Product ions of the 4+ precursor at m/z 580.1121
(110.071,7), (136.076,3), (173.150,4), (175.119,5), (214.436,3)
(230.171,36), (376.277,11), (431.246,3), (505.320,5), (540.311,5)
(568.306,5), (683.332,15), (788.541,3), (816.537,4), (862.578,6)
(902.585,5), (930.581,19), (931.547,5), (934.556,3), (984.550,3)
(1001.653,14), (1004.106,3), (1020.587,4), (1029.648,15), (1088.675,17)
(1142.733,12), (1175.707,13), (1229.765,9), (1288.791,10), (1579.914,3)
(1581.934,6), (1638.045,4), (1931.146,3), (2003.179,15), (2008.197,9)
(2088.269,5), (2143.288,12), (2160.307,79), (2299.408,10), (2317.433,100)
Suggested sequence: (tmt)-TK(tmt)QNVLSPEK(tmt)EK(tmt)
Confidence: 0.99
Precursor mass error: +0.2 ppm
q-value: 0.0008
Protein match: Peroxisomal ATPase PEX1 (PEX1, O43933)
Species: Homo sapiens
Precursor neutral mass: 2316.419 Da
Identified fragments:
(110.071,7) <none>, (136.076,3) <none>, (173.150,4) <none>, (175.119,5) <none>, (214.436,3) <none>
(230.171,36) <whole tag>, (376.277,11) <y1>, (431.246,3) <none>, (505.320,5) <y2>, (540.311,5) <none>
(568.306,5) <none>, (683.332,15) <none>, (788.541,3) <a3>, (816.537,4) <b3>, (862.578,6) <y3>
(902.585,5) <a4>, (930.581,19) <b4>, (931.547,5) <none>, (934.556,3) <none>, (984.550,3) <none>
(1001.653,14) <a5>, (1004.106,3) <none>, (1020.587,4) <none>, (1029.648,15) <b5>, (1088.675,17) <y5>
(1142.733,12) <b6>, (1175.707,13) <y6>, (1229.765,9) <b7>, (1288.791,10) <y7>, (1579.914,3) <none>
(1581.934,6) <none>, (1638.045,4) <none>, (1931.146,3) <none>, (2003.179,15) <none>, (2008.197,9) <none>
(2088.269,5) <none>, (2143.288,12) <none>, (2160.307,79) <none>, (2299.408,10) <none>, (2317.433,100) <parent>

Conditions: Species: Homo sapiens. Sample conditions: strain: iPSC line with NKX2-1 GFP and SFTPC tdTomato reporters; material: iPSC-derived alveolar epithelial type 2 cells; genotype: doxycycline-inducible KRAS G12D in AAVS1; extract: whole proteome; tmt mix: doxycycline vs vehicle. Digestion protease: trypsin. MS instrument: Q Exactive HF-X. These are deconvoluted peaks, so an ion of higher charge, the precursor included, can appear at its 1+ m/z.